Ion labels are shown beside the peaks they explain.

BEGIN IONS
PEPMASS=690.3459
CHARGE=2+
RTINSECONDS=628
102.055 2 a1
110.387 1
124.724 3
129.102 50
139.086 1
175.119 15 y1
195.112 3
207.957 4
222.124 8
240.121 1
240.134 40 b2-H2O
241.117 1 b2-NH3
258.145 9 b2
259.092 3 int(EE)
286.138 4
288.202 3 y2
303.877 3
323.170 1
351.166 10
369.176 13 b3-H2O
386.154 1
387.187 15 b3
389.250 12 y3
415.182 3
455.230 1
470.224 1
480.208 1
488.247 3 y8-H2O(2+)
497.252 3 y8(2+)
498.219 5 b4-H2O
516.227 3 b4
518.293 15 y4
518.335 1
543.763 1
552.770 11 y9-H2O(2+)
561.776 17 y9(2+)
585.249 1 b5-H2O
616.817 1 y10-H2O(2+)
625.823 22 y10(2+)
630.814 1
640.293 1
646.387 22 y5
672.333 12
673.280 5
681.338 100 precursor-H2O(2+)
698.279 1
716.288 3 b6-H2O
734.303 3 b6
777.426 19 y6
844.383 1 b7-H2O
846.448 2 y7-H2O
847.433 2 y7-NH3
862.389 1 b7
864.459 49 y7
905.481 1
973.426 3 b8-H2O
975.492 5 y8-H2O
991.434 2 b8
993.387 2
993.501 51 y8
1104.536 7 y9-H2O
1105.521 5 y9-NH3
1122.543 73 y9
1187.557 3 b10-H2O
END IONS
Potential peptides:
1. EKEESMKETLR, very strong, 99%
Mods: none
Precursor mass error: +0.7 ppm
Bond coverage: 10 of 10
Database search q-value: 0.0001

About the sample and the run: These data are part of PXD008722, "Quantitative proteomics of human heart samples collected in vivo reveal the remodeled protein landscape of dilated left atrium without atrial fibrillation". The sample was sourced from Homo sapiens. Experimental condition: material: right atrium biopsy; clinical group: mitral valve regurgitation; fraction: 6. Proteins were digested with trypsin. These are HCD spectra acquired on Q Exactive.